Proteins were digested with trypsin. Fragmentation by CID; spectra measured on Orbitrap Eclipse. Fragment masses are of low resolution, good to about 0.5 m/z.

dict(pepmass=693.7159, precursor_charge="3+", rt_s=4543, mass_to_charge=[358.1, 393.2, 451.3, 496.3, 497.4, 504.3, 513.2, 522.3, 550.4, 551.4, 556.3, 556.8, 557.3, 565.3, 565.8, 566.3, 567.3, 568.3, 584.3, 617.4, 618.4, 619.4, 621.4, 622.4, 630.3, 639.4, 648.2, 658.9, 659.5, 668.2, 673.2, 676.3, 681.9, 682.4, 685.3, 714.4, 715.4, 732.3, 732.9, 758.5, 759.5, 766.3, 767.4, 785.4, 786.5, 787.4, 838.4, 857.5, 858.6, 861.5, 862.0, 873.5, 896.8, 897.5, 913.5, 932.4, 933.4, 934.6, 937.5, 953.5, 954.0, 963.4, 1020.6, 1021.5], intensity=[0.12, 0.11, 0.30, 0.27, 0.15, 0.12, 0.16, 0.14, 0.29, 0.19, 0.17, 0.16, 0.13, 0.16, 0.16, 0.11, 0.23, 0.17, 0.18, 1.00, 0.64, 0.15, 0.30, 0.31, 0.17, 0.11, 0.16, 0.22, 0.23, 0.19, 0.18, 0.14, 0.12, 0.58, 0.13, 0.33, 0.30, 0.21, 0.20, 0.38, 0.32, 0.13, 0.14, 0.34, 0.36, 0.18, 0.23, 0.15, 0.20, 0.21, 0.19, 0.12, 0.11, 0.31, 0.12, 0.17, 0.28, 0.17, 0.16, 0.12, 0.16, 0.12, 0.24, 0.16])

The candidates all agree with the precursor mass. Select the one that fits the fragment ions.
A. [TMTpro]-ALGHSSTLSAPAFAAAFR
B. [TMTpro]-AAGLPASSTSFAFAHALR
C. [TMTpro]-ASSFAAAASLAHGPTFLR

(B)

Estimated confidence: 0.99
Fragment assignments:
- y4, 496.3
- b3, 504.3
- y5, 567.3
- b4, 617.4
- y12^2 or b11^2, 648.2
- y6 or b5, 714.4
- y14^2, 732.3
- y7 or b6, 785.4
- y8, 932.4